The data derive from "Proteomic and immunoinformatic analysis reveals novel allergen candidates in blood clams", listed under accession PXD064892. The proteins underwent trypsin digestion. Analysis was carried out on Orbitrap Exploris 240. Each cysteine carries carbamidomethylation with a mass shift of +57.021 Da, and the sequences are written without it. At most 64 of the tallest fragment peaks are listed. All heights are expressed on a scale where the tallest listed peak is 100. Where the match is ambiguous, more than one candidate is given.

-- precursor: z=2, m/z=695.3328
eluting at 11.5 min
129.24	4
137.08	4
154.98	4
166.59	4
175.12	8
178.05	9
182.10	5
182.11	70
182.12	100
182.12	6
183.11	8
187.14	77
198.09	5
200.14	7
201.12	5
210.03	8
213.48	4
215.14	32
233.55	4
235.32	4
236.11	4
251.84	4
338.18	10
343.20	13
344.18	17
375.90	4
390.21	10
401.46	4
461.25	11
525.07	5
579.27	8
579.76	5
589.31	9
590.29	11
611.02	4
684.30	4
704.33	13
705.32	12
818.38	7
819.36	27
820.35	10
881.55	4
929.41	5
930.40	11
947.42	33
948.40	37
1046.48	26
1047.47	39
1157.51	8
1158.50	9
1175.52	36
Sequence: TLQVQ[Deamidated]N[Deamidated]DQASQR
P(correct): 75%
Other contenders: TLQVQ[Deamidated]NDQ[Deamidated]ASQR (prob. 15%); TLQ[Deamidated]VQN[Deamidated]DQASQR (prob. 5%)
Precursor neutral mass: 1388.651 Da
Labelled peaks under the best match: 175.12: y1+, 187.14: a2+, 215.14: b2+, 343.20: b3+, 390.21: y3+, 461.25: y4+, 579.27: y10-H2O++, 579.76: y10-NH3++, 589.31: y5+, 704.33: y6+, 819.36: y7+, 930.40: y8-H2O+, 948.40: y8+, 1047.47: y9+, 1157.51: y10-H2O+, 1158.50: y10-NH3+, 1175.52: y10+